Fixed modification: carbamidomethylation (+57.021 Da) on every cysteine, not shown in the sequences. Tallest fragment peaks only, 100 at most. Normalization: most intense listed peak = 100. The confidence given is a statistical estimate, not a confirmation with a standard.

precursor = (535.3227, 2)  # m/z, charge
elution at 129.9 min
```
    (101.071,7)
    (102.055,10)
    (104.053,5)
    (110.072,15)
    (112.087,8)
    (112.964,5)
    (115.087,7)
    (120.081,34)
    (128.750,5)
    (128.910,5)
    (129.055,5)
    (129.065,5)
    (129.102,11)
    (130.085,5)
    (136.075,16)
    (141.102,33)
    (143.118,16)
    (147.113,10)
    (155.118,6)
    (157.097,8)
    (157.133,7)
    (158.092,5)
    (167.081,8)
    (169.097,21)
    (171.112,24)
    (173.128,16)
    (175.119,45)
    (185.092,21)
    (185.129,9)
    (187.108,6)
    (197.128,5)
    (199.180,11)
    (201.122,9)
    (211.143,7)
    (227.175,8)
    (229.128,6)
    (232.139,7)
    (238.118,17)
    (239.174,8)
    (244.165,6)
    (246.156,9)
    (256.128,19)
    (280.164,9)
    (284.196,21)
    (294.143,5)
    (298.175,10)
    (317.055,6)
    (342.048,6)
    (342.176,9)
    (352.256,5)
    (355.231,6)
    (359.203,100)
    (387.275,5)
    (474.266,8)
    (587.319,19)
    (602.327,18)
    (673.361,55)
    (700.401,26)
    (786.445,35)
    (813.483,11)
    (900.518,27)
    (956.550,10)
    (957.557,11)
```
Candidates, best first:
1. LGLLAQEVAR, 0.99
Formula: C47H84N14O14
Error: +1.6 ppm
Backbone bonds with an ion: 8 of 9
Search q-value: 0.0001
Observed mass: 1068.631 Da
Ion assignments:
- 175.12: y1
- 246.16: y2
- 474.27: y4
- 602.33: y5
- 673.36: y6
- 786.45: y7
- 956.55: y9
- 171.11: b2
- 284.20: b3
- 158.09: y1-17
- 229.13: y2-17
- 143.12: a2
- 355.23: internal GLLA
- 101.07: imm. Q
- 102.06: imm. E
- 112.09: imm. R-17
- 957.56: y9 M+1

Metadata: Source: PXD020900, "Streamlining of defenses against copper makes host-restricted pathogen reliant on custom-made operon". The sample derives from Bordetella bronchiseptica. Conditions of this sample: material: cells; medium: Stainer-Scholte medium. The digest was prepared with trypsin. Data acquired on Q Exactive.